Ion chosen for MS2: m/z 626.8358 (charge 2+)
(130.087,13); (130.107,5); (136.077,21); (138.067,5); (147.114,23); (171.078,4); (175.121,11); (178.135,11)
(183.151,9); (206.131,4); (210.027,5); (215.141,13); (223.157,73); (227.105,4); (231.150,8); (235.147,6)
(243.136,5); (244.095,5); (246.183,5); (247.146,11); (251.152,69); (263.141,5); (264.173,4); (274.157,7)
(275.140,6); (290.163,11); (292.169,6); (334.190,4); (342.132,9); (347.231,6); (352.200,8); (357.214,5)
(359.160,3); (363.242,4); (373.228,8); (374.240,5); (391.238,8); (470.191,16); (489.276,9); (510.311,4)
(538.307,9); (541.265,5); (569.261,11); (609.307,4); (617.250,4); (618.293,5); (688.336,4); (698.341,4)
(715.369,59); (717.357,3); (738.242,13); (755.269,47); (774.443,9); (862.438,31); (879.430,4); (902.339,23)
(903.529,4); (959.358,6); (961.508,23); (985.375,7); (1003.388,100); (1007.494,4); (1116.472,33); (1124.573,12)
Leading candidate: KYVFPEDQVK [0.99]
Elemental formula: C59H89N13O17
Calculated monoisotopic mass: 1251.6499 Da
Bonds covered: 8 of 9
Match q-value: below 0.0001
Precursor neutral mass: 1251.657 Da
Fragment matches: 130.087: y1-NH3, 136.077: immonium Y, 147.114: y1, 246.183: y2, 264.173: a2, 274.157: b2-H2O, 275.140: b2-NH3, 292.169: b2, 342.132: int PED, 357.214: y3-NH3, 363.242: a3, 373.228: b3-H2O, 374.240: y3, 391.238: b3, 470.191: int PEDQ, 489.276: y4, 510.311: a4, 538.307: b4, 569.261: int PEDQV, 698.341: y6-NH3, 715.369: y6, 862.438: y7, 879.430: b7, 961.508: y8, 1007.494: b8, 1124.573: y9

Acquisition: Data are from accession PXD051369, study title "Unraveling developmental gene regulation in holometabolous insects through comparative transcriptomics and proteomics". Derived from Bombyx mori. Digestion was done with trypsin. The fragmentation method was HCD, and the measurements were made on Orbitrap Exploris 480.